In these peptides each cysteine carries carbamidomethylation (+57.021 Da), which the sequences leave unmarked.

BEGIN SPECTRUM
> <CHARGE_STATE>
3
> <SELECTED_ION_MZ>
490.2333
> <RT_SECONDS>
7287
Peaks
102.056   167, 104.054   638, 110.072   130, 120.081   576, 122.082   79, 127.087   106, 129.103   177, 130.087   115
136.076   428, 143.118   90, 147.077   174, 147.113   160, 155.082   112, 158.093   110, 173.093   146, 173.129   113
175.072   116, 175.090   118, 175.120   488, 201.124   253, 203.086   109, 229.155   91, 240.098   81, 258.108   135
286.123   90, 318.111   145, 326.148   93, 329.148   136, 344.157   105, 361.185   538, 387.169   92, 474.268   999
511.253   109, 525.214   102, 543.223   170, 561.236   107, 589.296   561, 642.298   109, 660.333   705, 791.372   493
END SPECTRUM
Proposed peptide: SSTAMTVMADLGER [99%]
Modified residues: none
Formula: C58H101N17O23S2
Precursor error: +5.6 ppm
Matched intensity: 70%
Protein's organism: Homo sapiens
Precursor neutral mass: 1467.678 Da
Peak labels: 102.056 = imm(E), 104.054 = imm(M), 147.077 = a2, 155.082 = internal-TA-18, 158.093 = y1-17, 173.093 = internal-TA, 173.129 = internal-TV-28, 175.072 = b2, 175.090 = internal-AM-28, 175.120 = y1, 201.124 = internal-TV, 203.086 = internal-AM, 258.108 = b3-18, 318.111 = internal-MAD, 329.148 = b4-18, 344.157 = y3-17, 361.185 = y3, 474.268 = y4, 561.236 = b6-18, 589.296 = y5, 660.333 = y6, 791.372 = y7

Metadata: Derived from Homo sapiens. Sample conditions: method: Q Exactive, LC-MS/MS. The proteins were cleaved with trypsin. Ions fragmented via HCD.